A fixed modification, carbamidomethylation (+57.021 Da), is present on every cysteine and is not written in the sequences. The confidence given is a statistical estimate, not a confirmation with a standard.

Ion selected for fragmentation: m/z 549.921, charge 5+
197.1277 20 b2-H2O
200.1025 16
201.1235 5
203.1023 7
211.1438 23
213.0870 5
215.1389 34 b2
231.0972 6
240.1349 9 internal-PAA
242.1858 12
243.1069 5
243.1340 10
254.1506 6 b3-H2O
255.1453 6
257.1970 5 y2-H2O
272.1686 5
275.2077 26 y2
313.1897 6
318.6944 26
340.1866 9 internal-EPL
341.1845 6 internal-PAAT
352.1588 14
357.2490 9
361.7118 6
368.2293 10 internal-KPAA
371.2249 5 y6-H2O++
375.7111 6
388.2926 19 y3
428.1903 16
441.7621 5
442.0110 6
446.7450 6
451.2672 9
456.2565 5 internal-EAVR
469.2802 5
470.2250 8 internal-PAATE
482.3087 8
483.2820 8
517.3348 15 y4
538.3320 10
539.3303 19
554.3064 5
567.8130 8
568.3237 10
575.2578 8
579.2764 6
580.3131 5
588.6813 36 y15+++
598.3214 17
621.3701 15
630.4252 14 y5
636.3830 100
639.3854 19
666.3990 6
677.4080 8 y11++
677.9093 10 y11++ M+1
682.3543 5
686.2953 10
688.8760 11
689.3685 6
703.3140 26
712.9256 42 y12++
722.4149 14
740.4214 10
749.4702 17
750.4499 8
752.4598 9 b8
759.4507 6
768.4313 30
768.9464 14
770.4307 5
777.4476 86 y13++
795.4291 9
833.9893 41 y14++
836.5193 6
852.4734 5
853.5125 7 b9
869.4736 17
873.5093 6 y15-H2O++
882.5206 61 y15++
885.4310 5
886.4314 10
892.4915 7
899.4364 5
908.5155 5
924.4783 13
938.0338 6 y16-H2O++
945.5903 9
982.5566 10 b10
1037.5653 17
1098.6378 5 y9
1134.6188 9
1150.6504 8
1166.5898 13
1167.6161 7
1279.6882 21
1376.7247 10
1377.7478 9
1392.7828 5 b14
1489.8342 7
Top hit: LTGIKPAATEPLEAVRPELEIELKK
Probability: 0.99
Calculated mass: 2744.5688 Da
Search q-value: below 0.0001
Source protein: Periplasmic chaperone PpiD (ppiD, Q1LM65)
Residues the ladder does not order: L1-T2, G3-A8, V15-R16, P17-E20

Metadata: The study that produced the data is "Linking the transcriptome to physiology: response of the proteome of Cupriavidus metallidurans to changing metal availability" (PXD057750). The specimen is from Cupriavidus metallidurans CH34. Ultrasonication, ultracentrifugation into soluble and membrane fractions, SP3 digestion with trypsin/Lys-C, C18 cleanup; 180 min nanoLC gradient, Orbitrap Exploris 480 with FAIMS, label-free. Experimental condition: medium: Tris-buffered mineral salt medium with sodium gluconate. Protein cleavage by trypsin. Which instrument and fragmentation? Orbitrap Exploris 480 and HCD.